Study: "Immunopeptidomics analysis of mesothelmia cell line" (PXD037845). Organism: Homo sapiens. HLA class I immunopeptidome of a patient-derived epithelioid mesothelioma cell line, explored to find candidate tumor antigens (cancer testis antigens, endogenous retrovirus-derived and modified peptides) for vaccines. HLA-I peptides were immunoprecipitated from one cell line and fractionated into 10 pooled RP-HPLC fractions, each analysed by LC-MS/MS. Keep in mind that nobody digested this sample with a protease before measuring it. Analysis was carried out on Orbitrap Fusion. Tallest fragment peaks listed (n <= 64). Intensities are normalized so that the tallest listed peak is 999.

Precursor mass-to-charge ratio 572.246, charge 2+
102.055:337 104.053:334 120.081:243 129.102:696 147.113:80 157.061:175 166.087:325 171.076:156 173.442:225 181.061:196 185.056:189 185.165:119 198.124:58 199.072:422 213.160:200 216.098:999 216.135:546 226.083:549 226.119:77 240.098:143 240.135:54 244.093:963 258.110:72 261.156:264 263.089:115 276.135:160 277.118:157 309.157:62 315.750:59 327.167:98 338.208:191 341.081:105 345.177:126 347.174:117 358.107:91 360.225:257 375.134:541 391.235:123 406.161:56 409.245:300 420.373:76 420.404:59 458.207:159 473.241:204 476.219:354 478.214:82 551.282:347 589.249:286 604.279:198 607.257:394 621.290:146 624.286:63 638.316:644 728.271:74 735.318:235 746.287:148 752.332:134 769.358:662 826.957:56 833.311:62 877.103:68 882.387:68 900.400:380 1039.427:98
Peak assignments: 166.087 -> y1, 551.282 -> y4, 638.316 -> y5, 769.358 -> y6, 900.400 -> y7, 244.093 -> b2, 375.134 -> b3, 276.135 -> y2-18, 277.118 -> y2-17, 406.161 -> y3-17, 621.290 -> y5-17, 752.332 -> y6-17, 882.387 -> y7-18, 226.083 -> b2-18, 358.107 -> b3-17, 833.311 -> b7-17, 216.098 -> a2, 198.124 -> int. SK-18, 216.135 -> int. SK, 240.098 -> int. EQ-18, 258.110 -> int. EQ, 263.089 -> int. MM, 327.167 -> int. SKE-18, 345.177 -> int. SKE, 347.174 -> int. MSK, 476.219 -> int. MSKE, 478.214 -> int. MMSK, 102.055 -> imm. E, 104.053 -> imm. M, 120.081 -> imm. F
Match: NEMMSKEQF (0.99)
Elemental formula: C47H74N12O17S2 | Intensity explained: 59% | Bonds covered: 5 of 8 | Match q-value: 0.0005 | Protein match: Nuclear factor erythroid 2-related factor 2 (NFE2L2, Q16236) | Protein's organism: Homo sapiens